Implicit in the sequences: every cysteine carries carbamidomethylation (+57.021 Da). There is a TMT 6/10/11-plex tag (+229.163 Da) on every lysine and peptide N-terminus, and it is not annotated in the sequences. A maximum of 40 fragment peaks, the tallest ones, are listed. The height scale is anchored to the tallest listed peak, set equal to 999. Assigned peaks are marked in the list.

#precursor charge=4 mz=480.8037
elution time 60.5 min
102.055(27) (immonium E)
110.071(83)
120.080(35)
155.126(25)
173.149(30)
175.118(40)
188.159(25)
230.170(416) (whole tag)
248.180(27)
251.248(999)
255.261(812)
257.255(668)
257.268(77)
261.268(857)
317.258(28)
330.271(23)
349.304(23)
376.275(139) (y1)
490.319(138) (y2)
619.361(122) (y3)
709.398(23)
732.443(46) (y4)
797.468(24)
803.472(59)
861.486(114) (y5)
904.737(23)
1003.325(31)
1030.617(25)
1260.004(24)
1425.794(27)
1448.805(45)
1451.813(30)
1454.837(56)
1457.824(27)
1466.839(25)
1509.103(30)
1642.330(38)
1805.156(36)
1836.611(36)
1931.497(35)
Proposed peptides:
- KKDELENK: 0.90
Modifications: only the fixed ones
Formula: C74[13C]16H154N16[15N]4O24
Observed mass: 1919.186 Da

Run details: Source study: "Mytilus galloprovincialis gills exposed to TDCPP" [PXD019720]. Sample from Mytilus galloprovincialis. Conditions of this sample: run type: fraction series; material: gills; mixed conditions: control, solvent control (acetone) and TDCPP 10 µg/L at 7 and 28 days; extract: high pH reversed-phase peptide fraction; fraction: fraction 5. Enzymatic digestion was performed using trypsin. Acquired on LTQ Orbitrap Elite.